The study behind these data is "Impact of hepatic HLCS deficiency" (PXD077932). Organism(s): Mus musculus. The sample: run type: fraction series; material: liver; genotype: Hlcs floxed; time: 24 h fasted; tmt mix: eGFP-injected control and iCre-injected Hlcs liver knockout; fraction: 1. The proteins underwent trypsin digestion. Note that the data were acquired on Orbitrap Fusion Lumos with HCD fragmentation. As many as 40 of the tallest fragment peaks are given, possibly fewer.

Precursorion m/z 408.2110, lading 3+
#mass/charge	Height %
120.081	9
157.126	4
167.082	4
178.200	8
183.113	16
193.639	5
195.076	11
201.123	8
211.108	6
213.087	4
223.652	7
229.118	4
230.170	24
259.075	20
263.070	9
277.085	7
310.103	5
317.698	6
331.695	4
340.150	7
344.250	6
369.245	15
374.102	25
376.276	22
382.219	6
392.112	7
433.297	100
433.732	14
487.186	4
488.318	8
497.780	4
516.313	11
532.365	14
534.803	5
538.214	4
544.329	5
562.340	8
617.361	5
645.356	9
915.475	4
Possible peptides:
- EVEM[Oxidation]DAVGK[TMT6plex] - 0.99
Mods: oxidation on M4 and a TMT 6/10/11-plex tag on K9 | Chemical formula: C48[13C]4H88N11[15N]O19S | Cleavages seen: 4 of 8 | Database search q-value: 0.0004 | Organism: Mus musculus | Order not fixed by the main ion series: E1-V2, E3-A6
Peaks accounted for: 376.276 y1 +K[TMT6plex] | 433.297 y2 +G | 532.365 y3 +V | 229.118 b2 +EV | 211.108 b2-18 | 340.150 b3-18 | 487.186 b4-18 | 201.123 a2 | 374.102 int. EM[Oxidation]D-18 | 392.112 int. EM[Oxidation]D | 230.170 cleaved tag